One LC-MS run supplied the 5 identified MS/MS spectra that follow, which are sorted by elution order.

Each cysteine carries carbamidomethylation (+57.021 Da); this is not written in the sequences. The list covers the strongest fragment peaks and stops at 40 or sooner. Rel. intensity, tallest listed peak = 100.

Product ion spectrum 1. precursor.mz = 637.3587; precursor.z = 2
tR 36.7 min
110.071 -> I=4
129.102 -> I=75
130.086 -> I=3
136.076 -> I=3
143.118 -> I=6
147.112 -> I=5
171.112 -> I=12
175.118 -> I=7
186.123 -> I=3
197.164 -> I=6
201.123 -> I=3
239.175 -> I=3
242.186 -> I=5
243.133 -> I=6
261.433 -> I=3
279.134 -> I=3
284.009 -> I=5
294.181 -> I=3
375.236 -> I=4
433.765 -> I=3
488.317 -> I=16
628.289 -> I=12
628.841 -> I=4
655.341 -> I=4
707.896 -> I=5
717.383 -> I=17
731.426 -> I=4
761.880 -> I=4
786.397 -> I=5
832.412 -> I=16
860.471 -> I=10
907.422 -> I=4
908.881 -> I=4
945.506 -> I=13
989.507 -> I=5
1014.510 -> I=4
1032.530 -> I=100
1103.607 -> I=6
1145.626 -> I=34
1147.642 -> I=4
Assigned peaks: 175.12 (y1), 375.24 (y3), 488.32 (y4), 717.38 (y6), 832.41 (y7), 945.51 (y8), 1032.53 (y9), 1145.63 (y10), 242.19 (b2), 786.40 (b7), 1014.51 (y9-H2O), 628.84 (precursor-NH3^2), 201.12 (internal IS)
Best candidate: KISLDNDISIR
Probability correct: 0.99
Competing matches: none in contention
Error: -0.7 ppm
Protein match: Mucolipin-3 (MCOLN3, Q8TDD5)
Neutral mass: 1272.703 Da

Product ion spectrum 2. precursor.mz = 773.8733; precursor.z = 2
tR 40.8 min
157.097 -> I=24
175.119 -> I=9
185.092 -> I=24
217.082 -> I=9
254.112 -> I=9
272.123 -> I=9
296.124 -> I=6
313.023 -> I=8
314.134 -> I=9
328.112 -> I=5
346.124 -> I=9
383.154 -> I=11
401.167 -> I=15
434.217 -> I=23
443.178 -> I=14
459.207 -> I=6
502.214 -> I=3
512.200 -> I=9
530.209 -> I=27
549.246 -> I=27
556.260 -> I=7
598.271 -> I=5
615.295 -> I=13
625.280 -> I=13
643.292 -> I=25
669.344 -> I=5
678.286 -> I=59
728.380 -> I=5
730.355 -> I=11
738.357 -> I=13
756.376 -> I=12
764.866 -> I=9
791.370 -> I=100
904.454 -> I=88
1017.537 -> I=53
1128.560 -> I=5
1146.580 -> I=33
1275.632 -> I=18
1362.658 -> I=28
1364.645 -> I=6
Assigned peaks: 175.12 (y1), 434.22 (y3), 549.25 (y4), 678.29 (y5), 791.37 (y6), 904.45 (y7), 1017.54 (y8), 1146.58 (y9), 1275.63 (y10), 1362.66 (y11), 730.36 (y12^2), 185.09 (b2), 272.12 (b3), 401.17 (b4), 530.21 (b5), 643.29 (b6), 756.38 (b7), 1128.56 (y9-H2O), 254.11 (b3-H2O), 383.15 (b4-H2O), 512.20 (b5-H2O), 625.28 (b6-H2O), 157.10 (a2), 502.21 (a5), 615.30 (a6), 728.38 (a7), 764.87 (precursor-H2O^2), 217.08 (internal SE), 296.12 (internal PSE-H2O), 314.13 (internal PSE), 328.11 (internal SEE-H2O), 346.12 (internal SEE), 443.18 (internal PSEE), 459.21 (internal SEEL), 556.26 (internal PSEEL), 669.34 (internal PSEELL)
Best candidate: SPSEELLLEDQMR
Probability correct: 0.99
Competing matches: none in contention
Error: -1.6 ppm
Protein match: Mucolipin-3 (MCOLN3, Q8TDD5)
Neutral mass: 1545.732 Da

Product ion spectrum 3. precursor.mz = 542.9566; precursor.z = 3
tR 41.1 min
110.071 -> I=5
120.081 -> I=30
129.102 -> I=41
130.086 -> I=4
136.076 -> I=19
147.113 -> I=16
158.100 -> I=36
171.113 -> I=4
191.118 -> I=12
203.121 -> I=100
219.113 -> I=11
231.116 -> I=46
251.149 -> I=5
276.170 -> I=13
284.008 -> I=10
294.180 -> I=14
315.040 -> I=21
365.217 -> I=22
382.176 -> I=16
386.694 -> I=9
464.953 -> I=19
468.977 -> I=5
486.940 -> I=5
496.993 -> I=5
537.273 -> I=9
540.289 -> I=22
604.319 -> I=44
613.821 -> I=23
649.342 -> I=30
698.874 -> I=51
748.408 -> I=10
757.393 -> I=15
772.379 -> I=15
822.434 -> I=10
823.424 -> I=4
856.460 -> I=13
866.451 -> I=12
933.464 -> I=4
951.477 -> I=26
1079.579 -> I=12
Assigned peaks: 147.11 (y1), 294.18 (y2), 365.22 (y3), 822.43 (y7), 951.48 (y8), 1079.58 (y9), 540.29 (y9^2), 613.82 (y10^2), 649.34 (y11^2), 698.87 (y12^2), 748.41 (y13^2), 231.12 (b2), 129.10 (y1-H2O), 130.09 (y1-NH3), 276.17 (y2-H2O), 933.46 (y8-H2O), 203.12 (a2), 171.11 (internal VA), 191.12 (internal AF-CO), 219.11 (internal AF), 120.08 (F immonium)
Best candidate: MVVAFKEENTIAFK
Probability correct: 0.99
Competing matches: none in contention
Error: -0.5 ppm
Protein match: Mucolipin-3 (MCOLN3, Q8TDD5)
Neutral mass: 1625.848 Da

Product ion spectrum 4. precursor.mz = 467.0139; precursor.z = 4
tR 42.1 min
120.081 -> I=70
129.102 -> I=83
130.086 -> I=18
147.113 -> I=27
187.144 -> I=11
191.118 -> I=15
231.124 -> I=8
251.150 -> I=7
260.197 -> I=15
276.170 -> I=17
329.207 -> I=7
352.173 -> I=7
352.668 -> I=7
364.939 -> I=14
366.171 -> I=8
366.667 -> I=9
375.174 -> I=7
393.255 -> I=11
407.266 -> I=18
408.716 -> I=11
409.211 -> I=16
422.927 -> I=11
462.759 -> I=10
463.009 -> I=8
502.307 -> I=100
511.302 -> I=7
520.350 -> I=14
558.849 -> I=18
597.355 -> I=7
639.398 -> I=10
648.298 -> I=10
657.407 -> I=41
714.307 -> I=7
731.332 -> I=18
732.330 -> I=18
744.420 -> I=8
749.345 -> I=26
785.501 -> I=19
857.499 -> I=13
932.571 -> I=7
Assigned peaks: 147.11 (y1), 260.20 (y2), 407.27 (y3), 520.35 (y4), 657.41 (y5), 329.21 (y5^2), 785.50 (y6), 393.26 (y6^2), 932.57 (y7), 502.31 (y8^2), 558.85 (y9^2), 276.17 (b2), 648.30 (b5), 749.35 (b6), 375.17 (b6^2), 129.10 (y1-H2O), 130.09 (y1-NH3), 731.33 (b6-H2O), 366.17 (b6-H2O^2), 366.67 (b6-NH3^2), 462.76 (precursor-NH3^4), 251.15 (internal HL), 511.30 (internal HLFL), 120.08 (F immonium), 463.01 (precursor-NH3^4 13C)
Best candidate: FKEENTIAFKHLFLK
Probability correct: 0.99
Competing matches: none in contention
Error: +1.0 ppm
Protein match: Mucolipin-3 (MCOLN3, Q8TDD5)
Neutral mass: 1864.026 Da

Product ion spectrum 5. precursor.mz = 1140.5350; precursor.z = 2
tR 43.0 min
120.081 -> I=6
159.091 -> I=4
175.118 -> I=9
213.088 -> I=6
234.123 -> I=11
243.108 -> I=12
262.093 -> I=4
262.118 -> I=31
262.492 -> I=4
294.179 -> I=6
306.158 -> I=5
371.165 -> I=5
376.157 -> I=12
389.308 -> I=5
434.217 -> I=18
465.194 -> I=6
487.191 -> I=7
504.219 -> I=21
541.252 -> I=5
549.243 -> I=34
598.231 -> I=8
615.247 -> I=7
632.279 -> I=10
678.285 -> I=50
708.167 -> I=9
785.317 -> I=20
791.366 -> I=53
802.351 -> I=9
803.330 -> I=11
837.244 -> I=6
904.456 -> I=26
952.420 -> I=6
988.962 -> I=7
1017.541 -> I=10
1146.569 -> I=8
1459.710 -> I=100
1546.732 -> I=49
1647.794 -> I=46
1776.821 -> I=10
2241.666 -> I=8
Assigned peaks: 175.12 (y1), 306.16 (y2), 434.22 (y3), 549.24 (y4), 678.29 (y5), 791.37 (y6), 904.46 (y7), 1017.54 (y8), 1146.57 (y9), 1459.71 (y12), 1546.73 (y13), 1647.79 (y14), 262.12 (b2), 376.16 (b3), 504.22 (b4), 632.28 (b5), 487.19 (b4-NH3), 615.25 (b5-NH3), 802.35 (b7-H2O), 803.33 (b7-NH3), 234.12 (a2), 243.11 (internal NQ), 371.17 (internal NQQ), 120.08 (F immonium)
Best candidate: NFNQQTSPSEELLLEDQMR via the M+1 peak
Probability correct: 0.90
Competing matches: none in contention
Protein match: Mucolipin-3 (MCOLN3, Q8TDD5)
Neutral mass: 2279.055 Da (M+1 peak)

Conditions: Sampled organism(s): Homo sapiens. Fragmented by HCD.